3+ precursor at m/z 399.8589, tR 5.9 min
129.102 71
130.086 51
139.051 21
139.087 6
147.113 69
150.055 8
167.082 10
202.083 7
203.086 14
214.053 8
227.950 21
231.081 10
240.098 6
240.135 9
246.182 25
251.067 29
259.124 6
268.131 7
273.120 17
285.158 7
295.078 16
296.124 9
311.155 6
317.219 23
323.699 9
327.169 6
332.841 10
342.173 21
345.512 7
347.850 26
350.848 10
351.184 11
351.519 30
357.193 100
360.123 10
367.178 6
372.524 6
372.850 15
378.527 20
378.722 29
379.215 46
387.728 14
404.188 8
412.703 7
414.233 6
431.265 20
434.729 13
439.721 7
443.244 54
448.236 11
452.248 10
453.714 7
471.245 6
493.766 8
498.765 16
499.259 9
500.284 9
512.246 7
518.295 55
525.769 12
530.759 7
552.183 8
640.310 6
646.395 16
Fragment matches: 147.113 -> y1+ +K, 246.182 -> y2+ +V, 317.219 -> y3+ +A, 431.265 -> y4+ +N, 518.295 -> y5+ +S, 646.395 -> y6+ +K, 323.699 -> y6++, 387.728 -> y7++ +Q, 452.248 -> y8++ +E, 525.769 -> y9++ +M[+15.9949], 350.848 -> y9+++, 295.078 -> b2+ +M[+15.9949]M[+15.9949], 552.183 -> b4+ +EQ, 129.102 -> y1-H2O+, 130.086 -> y1-NH3+, 414.233 -> y4-NH3+, 500.284 -> y5-H2O+, 378.722 -> y7-H2O++, 379.215 -> y7-NH3++, 443.244 -> y8-H2O++, 493.766 -> y9-CH4SO++, 231.081 -> b2-CH4SO+, 360.123 -> b3-CH4SO+, 378.527 -> precursor-CH4SO+++, 202.083 -> internal SN, 273.120 -> internal SNA, 285.158 -> internal NAV, 351.184 -> y9+++ 13C
Candidates, best first:
- M[+15.9949]M[+15.9949]EQKSNAVK (confidence 99%)
Mods: oxidation on M1 and oxidation on M2
Formula: C47H84N14O18S2
Monoisotopic mass: 1196.5529 Da
Mass error: +1.6 ppm
Bond coverage: 9 of 9
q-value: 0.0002
Source protein: Dihydrolipoyl dehydrogenase (DLD, G5C2C6)
Location: 123-132
Taxon: Heterocephalus glaber

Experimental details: Organisms in this study: Mus musculus and Heterocephalus glaber. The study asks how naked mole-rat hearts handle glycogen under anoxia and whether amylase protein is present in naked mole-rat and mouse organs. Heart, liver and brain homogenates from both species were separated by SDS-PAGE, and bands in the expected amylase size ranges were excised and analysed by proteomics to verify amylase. Sample conditions: extract: in-gel tryptic digest. Proteolysis was carried out with trypsin. Data were collected with HCD fragmentation on Orbitrap Exploris 480.